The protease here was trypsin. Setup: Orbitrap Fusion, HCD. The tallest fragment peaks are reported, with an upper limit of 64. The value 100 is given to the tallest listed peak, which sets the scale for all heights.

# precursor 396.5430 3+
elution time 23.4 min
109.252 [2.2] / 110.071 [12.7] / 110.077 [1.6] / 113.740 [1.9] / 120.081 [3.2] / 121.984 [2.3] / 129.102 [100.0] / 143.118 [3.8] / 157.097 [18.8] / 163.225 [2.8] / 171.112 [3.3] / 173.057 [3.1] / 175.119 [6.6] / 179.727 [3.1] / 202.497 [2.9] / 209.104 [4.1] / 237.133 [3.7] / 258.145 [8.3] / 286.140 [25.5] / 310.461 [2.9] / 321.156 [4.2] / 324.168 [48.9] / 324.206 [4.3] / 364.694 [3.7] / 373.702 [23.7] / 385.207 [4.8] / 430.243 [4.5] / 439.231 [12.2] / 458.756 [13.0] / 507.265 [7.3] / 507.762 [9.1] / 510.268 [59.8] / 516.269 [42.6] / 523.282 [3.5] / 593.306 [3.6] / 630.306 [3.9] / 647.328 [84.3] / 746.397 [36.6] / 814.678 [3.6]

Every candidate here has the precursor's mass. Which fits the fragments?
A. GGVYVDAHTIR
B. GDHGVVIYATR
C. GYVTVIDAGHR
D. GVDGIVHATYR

D, which is GVDGIVHATYR.

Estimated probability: 99%
Identified fragments: 110.071 (imm H), 129.102 (a2), 143.118 (int. GI-CO), 157.097 (b2), 171.112 (int. GI), 173.057 (int. DG), 175.119 (y1), 209.104 (int. HA), 237.133 (int. VH), 286.140 (int. DGI), 321.156 (y2-NH3), 324.168 (y5²⁺), 364.694 (y6-H2O²⁺), 373.702 (y6²⁺), 385.207 (int. VDGI), 430.243 (y7²⁺), 439.231 (y3), 458.756 (y8²⁺), 510.268 (y4), 516.269 (y9²⁺), 630.306 (y5-NH3), 647.328 (y5), 746.397 (y6)